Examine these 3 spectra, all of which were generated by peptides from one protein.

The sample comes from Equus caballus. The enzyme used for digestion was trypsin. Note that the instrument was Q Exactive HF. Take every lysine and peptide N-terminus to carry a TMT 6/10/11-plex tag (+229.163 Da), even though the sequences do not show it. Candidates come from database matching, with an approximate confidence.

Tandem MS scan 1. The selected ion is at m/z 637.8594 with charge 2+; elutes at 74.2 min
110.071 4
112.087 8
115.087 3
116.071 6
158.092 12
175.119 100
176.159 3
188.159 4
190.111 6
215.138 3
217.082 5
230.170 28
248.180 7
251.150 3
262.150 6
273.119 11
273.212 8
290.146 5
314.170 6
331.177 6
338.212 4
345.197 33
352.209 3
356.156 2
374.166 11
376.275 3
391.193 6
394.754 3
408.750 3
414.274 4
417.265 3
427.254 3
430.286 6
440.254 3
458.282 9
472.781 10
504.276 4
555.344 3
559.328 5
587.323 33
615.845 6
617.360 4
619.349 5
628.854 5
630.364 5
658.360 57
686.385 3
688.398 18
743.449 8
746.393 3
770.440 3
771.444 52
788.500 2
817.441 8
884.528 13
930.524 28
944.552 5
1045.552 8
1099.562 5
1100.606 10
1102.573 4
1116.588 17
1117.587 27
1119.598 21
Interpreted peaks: 175.119 is y1, 658.360 is b4, 771.444 is b5, 345.197 is b1, 587.323 is b3, 930.524 is y8, 230.170 is intact tag, 688.398 is y6, 884.528 is b6, 158.092 is y1-NH3, 374.166 is y3-NH3, 273.119 is y2-NH3, 1100.606 is b8, 458.282 is b2, 817.441 is y7, 743.449 is a5, 112.087 is immonium R-NH3, 430.286 is a2, 391.193 is y3, 314.170 is int LEA, 217.082 is int TD, 559.328 is a3, 290.146 is y2, 628.854 is precursor-H2O++, 630.364 is a4, 617.360 is y5, 504.276 is y4, 215.138 is int IT, 427.254 is int LEAL
Likeliest peptide: DLEALITDR
Estimated confidence: 0.99

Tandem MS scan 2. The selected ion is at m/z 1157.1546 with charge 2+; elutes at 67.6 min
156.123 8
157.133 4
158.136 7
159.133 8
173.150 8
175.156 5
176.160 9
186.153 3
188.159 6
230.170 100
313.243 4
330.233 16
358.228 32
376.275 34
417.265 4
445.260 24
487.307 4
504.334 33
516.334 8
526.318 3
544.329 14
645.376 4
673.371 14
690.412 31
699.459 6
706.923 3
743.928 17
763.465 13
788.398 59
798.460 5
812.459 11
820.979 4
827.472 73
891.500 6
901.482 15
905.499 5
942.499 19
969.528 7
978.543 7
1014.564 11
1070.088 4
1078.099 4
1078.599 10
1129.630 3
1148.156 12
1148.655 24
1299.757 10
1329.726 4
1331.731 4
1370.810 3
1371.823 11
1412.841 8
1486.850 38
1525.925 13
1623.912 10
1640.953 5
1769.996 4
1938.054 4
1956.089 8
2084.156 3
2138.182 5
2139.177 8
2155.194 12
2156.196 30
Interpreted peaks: 230.170 is intact tag, 827.472 is y4, 788.398 is b5, 1486.850 is b9, 376.275 is y1, 504.334 is y2, 358.228 is b1, 690.412 is y3, 445.260 is b2, 1148.655 is precursor-NH3++, 942.499 is y5, 743.928 is b9++, 330.233 is a1, 901.482 is b6, 544.329 is b3, 673.371 is b4, 1525.925 is y8, 763.465 is y8++, 1148.156 is precursor-H2O++, 1371.823 is b8, 812.459 is b10++, 1014.564 is b7, 1299.757 is y6, 1623.912 is b10, 1412.841 is y7, 1956.089 is y12, 516.334 is a3, 969.528 is b12++, 978.543 is y12++, 699.459 is int DILK, 905.499 is b11++, 1640.953 is y9, 1769.996 is y10, 1938.054 is b12, 820.979 is y9++, 417.265 is a2, 487.307 is y2-NH3, 645.376 is a4, 526.318 is b3-H2O, 706.923 is y7++
Likeliest peptide: QSVEDILKDHWQK
Estimated confidence: 0.99

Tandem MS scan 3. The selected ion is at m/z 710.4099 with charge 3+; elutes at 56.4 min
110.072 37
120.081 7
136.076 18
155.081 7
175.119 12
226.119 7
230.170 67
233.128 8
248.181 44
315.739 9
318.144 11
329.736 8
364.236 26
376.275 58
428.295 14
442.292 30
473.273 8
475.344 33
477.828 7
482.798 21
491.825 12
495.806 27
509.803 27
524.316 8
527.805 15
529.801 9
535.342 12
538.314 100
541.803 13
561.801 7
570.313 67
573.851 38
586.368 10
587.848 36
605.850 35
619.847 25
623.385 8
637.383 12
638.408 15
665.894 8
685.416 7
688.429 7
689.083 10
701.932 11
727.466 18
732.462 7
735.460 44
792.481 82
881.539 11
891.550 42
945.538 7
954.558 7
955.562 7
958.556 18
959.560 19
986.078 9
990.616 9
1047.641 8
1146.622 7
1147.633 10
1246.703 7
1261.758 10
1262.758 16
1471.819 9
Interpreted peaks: 792.481 is y5, 230.170 is intact tag, 570.313 is b8++, 376.275 is y1, 735.460 is y4, 891.550 is y6, 110.072 is immonium H, 475.344 is y2, 364.236 is b4++, 619.847 is b9++, 136.076 is immonium Y, 727.466 is b4, 638.408 is y3, 541.803 is b7++, 318.144 is int GPY, 881.539 is b6-CH4SO, 689.083 is precursor-CH4SO+++, 990.616 is y7, 1047.641 is y8, 473.273 is b6++, 945.538 is b6, 561.801 is b8-NH3++, 155.081 is int GP
Likeliest peptide: IRIDAM[Oxidation]HGVVGPYVK
Estimated confidence: 0.99

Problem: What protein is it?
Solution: Phosphoglucomutase-1 (PGM1, F6X8Q2).

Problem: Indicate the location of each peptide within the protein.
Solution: IRIDAMHGVVGPYVK (220-234), QSVEDILKDHWQK (407-419), DLEALITDR (444-452).

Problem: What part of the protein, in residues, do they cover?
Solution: The coverage comes to 37 of 592 residues, or 6%.